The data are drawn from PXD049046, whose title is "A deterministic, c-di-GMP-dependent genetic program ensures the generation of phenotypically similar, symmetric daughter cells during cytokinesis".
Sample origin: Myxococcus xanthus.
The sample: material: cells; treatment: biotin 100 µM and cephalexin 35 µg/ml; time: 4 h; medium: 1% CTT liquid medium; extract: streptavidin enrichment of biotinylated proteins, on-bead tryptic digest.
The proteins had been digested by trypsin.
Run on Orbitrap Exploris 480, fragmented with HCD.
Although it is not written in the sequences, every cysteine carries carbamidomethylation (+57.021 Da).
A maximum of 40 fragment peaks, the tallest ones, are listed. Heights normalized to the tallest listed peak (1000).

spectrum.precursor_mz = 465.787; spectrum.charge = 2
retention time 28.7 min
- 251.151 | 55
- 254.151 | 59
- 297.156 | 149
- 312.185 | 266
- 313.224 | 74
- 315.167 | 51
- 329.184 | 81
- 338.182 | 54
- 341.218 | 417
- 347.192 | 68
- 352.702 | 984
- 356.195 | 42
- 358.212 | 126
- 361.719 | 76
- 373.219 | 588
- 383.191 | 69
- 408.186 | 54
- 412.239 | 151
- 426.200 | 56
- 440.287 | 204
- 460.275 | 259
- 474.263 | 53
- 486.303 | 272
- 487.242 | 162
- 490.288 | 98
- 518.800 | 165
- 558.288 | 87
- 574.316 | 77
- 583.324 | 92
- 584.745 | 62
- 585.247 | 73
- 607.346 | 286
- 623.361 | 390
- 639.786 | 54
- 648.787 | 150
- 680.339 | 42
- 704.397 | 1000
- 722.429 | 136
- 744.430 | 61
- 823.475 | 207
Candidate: LLPFLEAK (prob. 0.95)
Formula: C46H75N9O11 | Bonds covered: 4 of 7 | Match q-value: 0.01 | Protein: Glutamate--tRNA ligase (gltX, Q1D8Y1) | Residues: 337-344 | Taxon: Myxococcus xanthus | Neutral mass: 929.559 Da | Stretches of unproven order: E6-K8
Ion assignments: 329.184 y3-H2O, 347.192 y3, 352.702 y6²⁺, 358.212 int. LPF, 460.275 y4, 558.288 int. PFLEA, 607.346 y5, 704.397 y6
Likely also present: NLLVPGVEGGVTVHIPTR, charge 4, m/z 465.27; its peaks: 341.218 b3, 373.219 y3, 440.287 b4, 486.303 y4, 623.361 y5, 722.429 y6, 823.475 y7